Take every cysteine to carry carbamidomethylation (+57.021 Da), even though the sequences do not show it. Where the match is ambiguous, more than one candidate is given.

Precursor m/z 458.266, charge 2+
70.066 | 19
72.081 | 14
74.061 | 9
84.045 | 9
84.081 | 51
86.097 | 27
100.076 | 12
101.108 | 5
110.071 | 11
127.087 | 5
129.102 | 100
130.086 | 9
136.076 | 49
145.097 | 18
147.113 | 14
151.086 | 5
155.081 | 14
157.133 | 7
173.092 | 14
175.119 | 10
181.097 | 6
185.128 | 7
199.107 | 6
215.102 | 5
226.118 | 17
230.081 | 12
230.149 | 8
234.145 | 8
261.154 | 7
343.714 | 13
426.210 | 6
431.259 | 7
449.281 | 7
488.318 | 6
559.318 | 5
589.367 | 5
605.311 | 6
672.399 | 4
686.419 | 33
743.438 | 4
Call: ATALQAVNK
ID confidence: 0.99
Modifications: none
Calculated mass: 914.5185 Da
Intensity explained: 57%
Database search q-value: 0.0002
From protein: Interferon-related developmental regulator N-terminal domain-containing protein (TRIADDRAFT_56786, B3RWK9)
Location: 47-55
Neutral mass: 914.517 Da
Order not shown by the fragments: A1-T2, A6-V7
Labelled peaks: 72.081 imm(V), 74.061 imm(T), 84.045 imm(Q-NH3), 84.081 imm(K-NH3), 86.097 imm(L/I), 101.108 imm(K), 129.102 y1-H2O+, 130.086 y1-NH3+, 145.097 a2+, 147.113 y1+, 155.081 b2-H2O+, 173.092 b2+, 226.118 b3-H2O+, 261.154 y2+, 431.259 y4+, 559.318 y5+, 672.399 y6+, 743.438 y7+

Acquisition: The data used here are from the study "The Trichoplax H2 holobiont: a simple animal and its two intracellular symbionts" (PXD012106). Taxon: Trichoplax sp. H2. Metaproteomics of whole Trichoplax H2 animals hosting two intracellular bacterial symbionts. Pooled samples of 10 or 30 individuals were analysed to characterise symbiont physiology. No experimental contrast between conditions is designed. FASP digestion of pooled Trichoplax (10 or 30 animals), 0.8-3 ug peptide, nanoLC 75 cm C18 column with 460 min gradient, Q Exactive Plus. Sample conditions: material: whole animals. Proteins were digested with trypsin. The spectra were recorded with HCD fragmentation.